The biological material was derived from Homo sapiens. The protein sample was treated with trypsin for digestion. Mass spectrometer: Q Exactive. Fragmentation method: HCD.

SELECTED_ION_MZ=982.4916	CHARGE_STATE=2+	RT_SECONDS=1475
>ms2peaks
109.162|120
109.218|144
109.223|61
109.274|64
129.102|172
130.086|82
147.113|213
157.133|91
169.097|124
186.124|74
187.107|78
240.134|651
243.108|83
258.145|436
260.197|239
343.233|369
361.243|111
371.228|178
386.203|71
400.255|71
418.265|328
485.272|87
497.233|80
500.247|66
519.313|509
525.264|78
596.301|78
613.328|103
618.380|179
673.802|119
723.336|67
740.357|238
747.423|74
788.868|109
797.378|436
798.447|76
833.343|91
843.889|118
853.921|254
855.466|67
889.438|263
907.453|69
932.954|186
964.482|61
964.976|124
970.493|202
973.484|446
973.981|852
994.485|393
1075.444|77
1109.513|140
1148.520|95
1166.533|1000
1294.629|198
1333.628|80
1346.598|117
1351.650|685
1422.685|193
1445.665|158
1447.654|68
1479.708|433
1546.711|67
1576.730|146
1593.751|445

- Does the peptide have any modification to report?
  Yes, it is modified: carbamidomethylation on C13.

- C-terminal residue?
  K, lysine.

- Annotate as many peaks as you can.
  129.102: y1-H2O
130.086: y1-NH3
147.113: y1
169.097: b2-H2O
186.124: internal GK
187.107: b2
240.134: b3-H2O
243.108: internal NGA
258.145: b3
260.197: y2
343.233: y3-H2O
361.243: y3
371.228: b4
386.203: internal SAIN
400.255: y4-H2O
418.265: y4
485.272: b5
519.313: y5
525.264: b6-NH3
596.301: b7-NH3
613.328: b7
618.380: y6
673.802: b14++
723.336: b15++
740.357: y15++
747.423: y7
788.868: y16-NH3++
797.378: y16++
798.447: b9
843.889: b18-H2O++
853.921: y17++
855.466: b10
889.438: y18++
907.453: y8
932.954: y19++
970.493: b11
973.484: precursor-H2O++
973.981: precursor-NH3++
994.485: y9
1109.513: y10
1148.520: y11-H2O
1166.533: y11
1294.629: y12
1333.628: y13-H2O
1346.598: b14
1351.650: y13
1422.685: y14
1445.665: b15
1479.708: y15
1546.711: b16
1576.730: y16-NH3
1593.751: y16

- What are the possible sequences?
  {"VSAINGAGKGDSC[+57.0215]EVTGTIK": "99%"}